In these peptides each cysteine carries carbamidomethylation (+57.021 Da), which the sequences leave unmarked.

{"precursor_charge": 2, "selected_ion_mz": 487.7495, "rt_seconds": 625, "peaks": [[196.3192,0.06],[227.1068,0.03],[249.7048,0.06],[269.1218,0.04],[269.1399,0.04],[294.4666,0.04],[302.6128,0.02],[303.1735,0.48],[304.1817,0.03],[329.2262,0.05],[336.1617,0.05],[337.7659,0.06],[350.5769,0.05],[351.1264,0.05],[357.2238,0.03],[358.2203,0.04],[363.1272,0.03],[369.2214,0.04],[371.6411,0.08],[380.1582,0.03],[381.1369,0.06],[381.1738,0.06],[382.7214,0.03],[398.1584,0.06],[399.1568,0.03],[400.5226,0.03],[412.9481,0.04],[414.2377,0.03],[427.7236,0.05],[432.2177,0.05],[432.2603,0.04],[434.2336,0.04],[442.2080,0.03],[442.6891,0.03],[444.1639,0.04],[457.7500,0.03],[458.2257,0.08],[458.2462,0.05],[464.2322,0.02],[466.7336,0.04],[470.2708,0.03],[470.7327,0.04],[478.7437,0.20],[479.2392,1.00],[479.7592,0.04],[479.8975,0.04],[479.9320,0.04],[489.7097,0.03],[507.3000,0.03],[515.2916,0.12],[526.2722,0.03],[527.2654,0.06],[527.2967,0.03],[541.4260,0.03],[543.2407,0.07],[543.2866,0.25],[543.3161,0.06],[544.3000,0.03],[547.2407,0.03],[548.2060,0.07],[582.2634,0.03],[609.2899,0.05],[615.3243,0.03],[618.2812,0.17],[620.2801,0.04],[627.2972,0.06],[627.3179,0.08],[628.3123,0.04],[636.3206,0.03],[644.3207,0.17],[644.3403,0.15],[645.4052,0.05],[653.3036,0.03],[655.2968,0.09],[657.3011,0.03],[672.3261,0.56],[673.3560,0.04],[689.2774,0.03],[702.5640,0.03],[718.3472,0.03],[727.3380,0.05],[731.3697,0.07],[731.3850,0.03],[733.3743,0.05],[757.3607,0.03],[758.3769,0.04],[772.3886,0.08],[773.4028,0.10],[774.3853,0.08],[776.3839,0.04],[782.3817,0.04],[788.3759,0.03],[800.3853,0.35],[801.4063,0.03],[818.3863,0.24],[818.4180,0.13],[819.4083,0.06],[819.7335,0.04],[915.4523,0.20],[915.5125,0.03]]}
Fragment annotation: y2 +QR 303.1735, y3 +E 432.2177, y5 +GE 618.2812, y6 +L 731.3697, y7 +S 818.3863, b3 +RSL 357.2238, b4 +G 414.2377, b5 +E 543.2866, b6 +E 672.3261, b7 +Q 800.3853, y4-H2O 543.2407, b6-NH3 655.2968, b7-H2O 782.3817, a3 329.2262, a5 515.2916, a7 772.3886, precursor-H2O²⁺ 478.7437, precursor-NH3²⁺ 479.2392
Leading candidate: RSLGEEQR [0.99]
PTMs: none; Chemical formula: C38H67N15O15; Calculated monoisotopic mass: 973.4941 Da; Matched intensity: 49%; Cleavages seen: 7 of 7; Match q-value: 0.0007; Order not shown by the fragments: none

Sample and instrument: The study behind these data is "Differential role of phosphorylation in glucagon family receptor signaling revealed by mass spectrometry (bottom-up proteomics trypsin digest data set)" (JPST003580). The biological source of the sample is Homo sapiens. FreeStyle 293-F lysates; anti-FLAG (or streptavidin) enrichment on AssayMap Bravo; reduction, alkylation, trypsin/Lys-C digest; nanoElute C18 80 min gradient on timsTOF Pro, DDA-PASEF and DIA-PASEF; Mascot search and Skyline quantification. Sample details: strain: FreeStyle 293-F; material: cells; treatment: vehicle (DMSO); time: 10 min. For digestion, trypsin was used.